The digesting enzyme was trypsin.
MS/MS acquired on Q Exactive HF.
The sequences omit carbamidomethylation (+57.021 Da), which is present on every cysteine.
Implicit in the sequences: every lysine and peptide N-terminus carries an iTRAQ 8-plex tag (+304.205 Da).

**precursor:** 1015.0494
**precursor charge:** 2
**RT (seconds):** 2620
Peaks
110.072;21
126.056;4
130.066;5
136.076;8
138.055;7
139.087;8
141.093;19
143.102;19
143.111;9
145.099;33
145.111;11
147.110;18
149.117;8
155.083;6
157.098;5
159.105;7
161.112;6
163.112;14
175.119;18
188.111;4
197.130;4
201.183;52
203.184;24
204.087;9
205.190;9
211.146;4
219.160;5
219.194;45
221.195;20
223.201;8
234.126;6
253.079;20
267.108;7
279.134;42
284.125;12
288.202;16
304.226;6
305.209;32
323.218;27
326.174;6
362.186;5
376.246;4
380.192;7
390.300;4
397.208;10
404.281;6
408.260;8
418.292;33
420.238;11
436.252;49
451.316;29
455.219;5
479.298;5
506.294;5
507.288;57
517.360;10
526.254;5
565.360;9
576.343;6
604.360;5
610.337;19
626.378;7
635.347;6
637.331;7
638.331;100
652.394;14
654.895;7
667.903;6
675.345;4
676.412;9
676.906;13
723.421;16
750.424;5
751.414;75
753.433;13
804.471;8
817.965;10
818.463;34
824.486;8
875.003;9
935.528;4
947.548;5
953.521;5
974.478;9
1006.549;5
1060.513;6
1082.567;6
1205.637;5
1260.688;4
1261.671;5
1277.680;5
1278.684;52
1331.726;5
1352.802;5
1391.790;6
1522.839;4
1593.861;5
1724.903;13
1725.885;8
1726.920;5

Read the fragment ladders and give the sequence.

With m/z 1015.0494 and charge 2+, the precursor has a neutral mass of 2028.084 Da.

y series, read from the C-terminus, starting from water plus a proton (19.018):
y1 451.316: +432.298 = K(+304.21)
y2 565.360: +114.044 = N
y3 652.394: +87.034 = S
y4 753.433: +101.039 = T
y5 824.486: +71.053 = A
y6 953.521: +129.035 = E
y7 1082.567: +129.046 = E
y9 1278.684: +196.117 = a gap that may be P + V (this step gives no order)
y? 1593.861: +315.177 = a stretch of undetermined residues
How far from the last y ion to MH+? 435.23 = M with the terminal +304.21

The b series is read from the N-terminus and starts from a proton (1.007):
b1 436.252: +435.245 = M with the terminal +304.21
b2 507.288: +71.036 = A
b3 638.331: +131.043 = M
b4 751.414: +113.083 = L/I
b6 947.548: +196.134 = a gap that may be P + V (this step gives no order)
b8 1205.637: +258.089 = tentatively E + E

That gives MAML[196.134 Da]EEATSNK; these steps do not settle the rest. Any L could be I.

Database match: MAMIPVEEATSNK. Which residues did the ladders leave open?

The gap of 196.134 is PV, calculated 196.121.
Calculated mass 2028.085 Da; observed 2028.084 Da.

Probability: 0.99
Peak identities: 638.33 b3; 751.41 b4; 507.29 b2; 1278.68 y9; 436.25 b1; 451.32 y1; 610.34 a3; 723.42 a4; 652.39 y3; 753.43 y4; 565.36 y2; 824.49 y5; 408.26 a1; 1391.79 y10; 1082.57 y7; 326.17 internal-PVE; 479.30 a2; 947.55 b6; 1006.55 precursor-NH3^2; 1261.67 y9-NH3; 1205.64 b8; 953.52 y6; 526.25 internal-PVEEA; 1593.86 y12; 1522.84 y11; 1260.69 y9-H2O; 935.53 y6-H2O